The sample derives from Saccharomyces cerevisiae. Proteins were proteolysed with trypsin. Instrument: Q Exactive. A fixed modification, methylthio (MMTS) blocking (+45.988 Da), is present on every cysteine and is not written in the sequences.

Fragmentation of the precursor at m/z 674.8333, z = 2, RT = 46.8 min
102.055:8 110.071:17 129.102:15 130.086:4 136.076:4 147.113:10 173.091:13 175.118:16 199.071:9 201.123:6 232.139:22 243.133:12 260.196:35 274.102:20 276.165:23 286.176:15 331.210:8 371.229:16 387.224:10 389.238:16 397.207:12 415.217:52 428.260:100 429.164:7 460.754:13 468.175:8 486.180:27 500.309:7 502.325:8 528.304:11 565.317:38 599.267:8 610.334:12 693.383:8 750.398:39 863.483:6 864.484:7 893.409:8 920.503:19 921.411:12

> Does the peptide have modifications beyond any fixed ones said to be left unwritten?
Yes. The peptide carries the following: cyclisation to pyroglutamate on the N-terminus.

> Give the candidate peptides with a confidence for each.
1. [-17.0265]-QTSEGLGQHPVGR (confidence 0.99)

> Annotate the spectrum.
* 102.06 = imm. E
* 110.07 = imm. H
* 175.12 = y1
* 232.14 = y2
* 274.10 = internal SEG
* 331.21 = y3
* 428.26 = y4
* 429.16 = b4
* 460.75 = y9^2+
* 468.18 = b5-H2O
* 486.18 = b5
* 565.32 = y5
* 599.27 = b6
* 693.38 = y6
* 750.40 = y7
* 863.48 = y8
* 893.41 = a9
* 920.50 = y9
* 921.41 = b9